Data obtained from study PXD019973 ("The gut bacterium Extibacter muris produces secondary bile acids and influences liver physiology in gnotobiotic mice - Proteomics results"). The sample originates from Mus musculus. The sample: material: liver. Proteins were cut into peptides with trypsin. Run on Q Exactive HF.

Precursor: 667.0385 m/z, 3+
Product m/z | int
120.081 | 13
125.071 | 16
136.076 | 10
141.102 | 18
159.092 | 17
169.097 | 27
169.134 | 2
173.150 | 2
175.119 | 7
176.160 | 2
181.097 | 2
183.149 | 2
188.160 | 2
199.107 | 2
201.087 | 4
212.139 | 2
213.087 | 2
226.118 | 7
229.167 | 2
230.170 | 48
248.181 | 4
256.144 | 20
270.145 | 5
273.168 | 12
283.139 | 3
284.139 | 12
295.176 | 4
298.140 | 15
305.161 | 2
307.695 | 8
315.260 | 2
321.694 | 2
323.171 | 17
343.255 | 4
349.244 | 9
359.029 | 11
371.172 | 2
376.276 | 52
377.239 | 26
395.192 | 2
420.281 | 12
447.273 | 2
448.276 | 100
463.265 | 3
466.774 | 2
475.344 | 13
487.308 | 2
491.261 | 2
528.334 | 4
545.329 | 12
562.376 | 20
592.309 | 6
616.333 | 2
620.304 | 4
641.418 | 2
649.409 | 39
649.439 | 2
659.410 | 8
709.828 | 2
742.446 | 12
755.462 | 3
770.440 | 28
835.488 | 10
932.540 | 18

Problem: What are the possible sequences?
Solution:
1. [TMT6plex]-FAPPQPAEPWSSVK[TMT6plex] [99%]

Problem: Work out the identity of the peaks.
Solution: F immonium (120.081), AP-CO internal (141.102), W immonium (159.092), AP internal (169.097), AE internal (201.087), PQ internal (226.118), intact tag (230.170), PW-CO internal (256.144), PW internal (284.139), PAE internal (298.140), PPQ internal (323.171), a1 (349.244), PWS internal (371.172), y1 (376.276), b1 (377.239), PAEP internal (395.192), a2 (420.281), b2 (448.276), y6 2+ (466.774), y2 (475.344), PPQPA internal (491.261), b3 (545.329), y3 (562.376), PPQPAE internal (620.304), y4 (649.409), a5 (742.446), b5 (770.440), y5 (835.488), y6 (932.540)

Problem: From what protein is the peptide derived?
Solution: Carboxylesterase 1E (Ces1e, Q64176), residues 66 to 79; the same sequence is also encoded elsewhere (other genes: 1).

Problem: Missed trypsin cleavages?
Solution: Missed cleavages: none.